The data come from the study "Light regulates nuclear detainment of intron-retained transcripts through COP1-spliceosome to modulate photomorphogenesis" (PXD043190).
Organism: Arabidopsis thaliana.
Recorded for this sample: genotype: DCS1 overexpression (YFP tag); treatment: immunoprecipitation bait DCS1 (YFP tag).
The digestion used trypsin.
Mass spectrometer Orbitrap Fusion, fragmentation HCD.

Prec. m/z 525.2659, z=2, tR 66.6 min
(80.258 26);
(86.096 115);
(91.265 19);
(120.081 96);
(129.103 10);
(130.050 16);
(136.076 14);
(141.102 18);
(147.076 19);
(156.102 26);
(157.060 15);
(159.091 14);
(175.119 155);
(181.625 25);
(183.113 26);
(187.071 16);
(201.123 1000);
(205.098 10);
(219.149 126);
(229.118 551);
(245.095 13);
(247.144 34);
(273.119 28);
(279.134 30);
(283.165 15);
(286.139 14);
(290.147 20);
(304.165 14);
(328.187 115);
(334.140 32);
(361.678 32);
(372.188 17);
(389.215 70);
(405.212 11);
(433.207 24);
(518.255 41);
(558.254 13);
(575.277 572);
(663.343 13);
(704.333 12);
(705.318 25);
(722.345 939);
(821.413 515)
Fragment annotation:
86.10: imm L/I
120.08: imm F
175.12: y1
187.07: internal-GE
201.12: a2
205.10: internal-FG
219.15: internal-VF-CO
229.12: b2
247.14: internal-VF
273.12: y2-NH3
286.14: internal-GEV
290.15: y2
304.17: internal-VFG
328.19: b3
334.14: internal-FGE
361.68: y6^2+
372.19: y3-NH3
389.22: y3
433.21: internal-VFGE
518.26: y4
558.25: y5-NH3
575.28: y5
704.33: y6-H2O
705.32: y6-NH3
722.35: y6
821.41: y7
Top hit: DIVFGEVDR (high, 99%)
Modified residues: none
Elemental formula: C46H72N12O16
Monoisotopic mass: 1048.5189 Da
Error: -1.6 ppm
Bond coverage: 7 of 8
Neutral mass: 1048.517 Da
Termini: one end was not made by the enzyme